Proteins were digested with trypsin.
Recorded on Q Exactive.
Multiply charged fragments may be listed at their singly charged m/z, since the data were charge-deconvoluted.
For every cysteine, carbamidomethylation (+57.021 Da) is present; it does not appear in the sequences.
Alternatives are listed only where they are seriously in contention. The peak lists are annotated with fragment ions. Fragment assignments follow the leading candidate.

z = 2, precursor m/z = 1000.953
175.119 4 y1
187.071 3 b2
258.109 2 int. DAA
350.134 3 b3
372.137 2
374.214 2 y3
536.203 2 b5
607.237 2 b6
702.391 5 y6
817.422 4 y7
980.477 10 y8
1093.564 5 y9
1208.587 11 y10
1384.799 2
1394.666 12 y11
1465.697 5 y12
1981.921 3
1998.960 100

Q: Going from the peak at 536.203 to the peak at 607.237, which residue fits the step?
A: The distance between the peaks is 71.034, which fits the residue mass of alanine (A), 71.037.

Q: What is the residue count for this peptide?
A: It contains 17 residues.

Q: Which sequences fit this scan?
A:
- GEYDAAWDIYDSQLAQR, high

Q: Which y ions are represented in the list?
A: y1, y3, y6, y7, y8, y9, y10, y11 and y12.

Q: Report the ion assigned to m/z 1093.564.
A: The identity of the m/z 1093.564 peak is y9: the last 9 residues (IYDSQLAQR), charge 1+.